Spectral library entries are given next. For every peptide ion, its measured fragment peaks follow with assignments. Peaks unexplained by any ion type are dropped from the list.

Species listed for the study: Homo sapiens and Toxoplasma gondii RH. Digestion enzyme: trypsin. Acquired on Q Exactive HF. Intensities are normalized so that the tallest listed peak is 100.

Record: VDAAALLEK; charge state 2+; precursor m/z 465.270
129.103, 2 <y1-H2O>
130.087, 1 <y1-NH3>
147.114, 4 <y1>
185.129, 1 <int. AL>
187.073, 2 <int. DA>
187.108, 13 <a2>
215.103, 19 <b2>
227.176, 2 <int. LL>
243.136, 2 <int. LE>
256.166, 6 <int. AAL>
268.130, 2 <b3-H2O>
276.156, 11 <y2>
286.139, 4 <b3>
327.204, 13 <int. AAAL>
329.146, 23 <int. DAAA>
369.252, 4 <int. AALL>
389.240, 29 <y3>
502.326, 23 <y4>
573.362, 40 <y5>
644.399, 33 <y6>
715.435, 89 <y7>
830.466, 100 <y8>
Estimated confidence: 99%

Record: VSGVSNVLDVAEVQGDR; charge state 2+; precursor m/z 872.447
175.119, 1 <y1>
226.119, 2 <b3-H2O>
244.130, 2 <b3>
301.151, 2 <int. VSN>
347.168, 1 <y3>
475.227, 2 <y4>
527.249, 6 <b6-NH3>
544.273, 4 <b6>
574.297, 6 <y5>
626.317, 3 <b7-NH3>
643.342, 3 <b7>
703.339, 7 <y6>
774.376, 22 <y7>
971.440, 3 <y9-NH3>
988.471, 49 <y9>
1084.530, 3 <y10-NH3>
1101.556, 100 <y10>
1200.624, 23 <y11>
1297.639, 3 <y12-NH3>
1314.668, 25 <y12>
1401.702, 61 <y13>
Estimated confidence: 99%

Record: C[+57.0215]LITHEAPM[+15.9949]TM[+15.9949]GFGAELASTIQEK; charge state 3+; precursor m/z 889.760
246.127, 7 <a2>
274.121, 6 <b2>
517.304, 6 <y4>
618.349, 5 <y5>
705.381, 24 <y6>
726.364, 5 <a6>
754.360, 20 <b6>
776.421, 27 <y7>
807.374, 8 <b7-H2O>
825.394, 72 <b7>
922.444, 8 <b8>
1018.542, 23 <y9>
1069.485, 20 <b9>
1089.580, 16 <y10>
1129.563, 8 <y11-NH3>
1146.605, 57 <y11>
1170.530, 7 <b10>
1276.628, 100 <y12-NH3>
1293.670, 10 <y12>
1350.683, 24 <y13>
Estimated confidence: 99%

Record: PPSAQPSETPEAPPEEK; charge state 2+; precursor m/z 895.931
129.103, 3 <y1-H2O>
226.119, 2 <int. QP>
227.103, 2 <int. PE>
258.145, 3 <y2-H2O>
276.156, 2 <y2>
324.154, 3 <int. PPE>
353.183, 4 <b4>
384.189, 5 <int. PSAQ>
387.188, 2 <y3-H2O>
415.185, 2 <int. PSET>
453.197, 5 <int. PPEE>
481.242, 21 <b5>
502.253, 16 <y4>
581.293, 13 <y5-H2O>
599.304, 100 <y5>
641.279, 4 <int. PSETPE>
652.330, 2 <y6-H2O>
670.342, 18 <y6>
794.375, 14 <b8>
1121.517, 34 <b11>
1164.554, 33 <a12>
1192.552, 76 <b12>
1310.610, 62 <y12>
Estimated confidence: 99%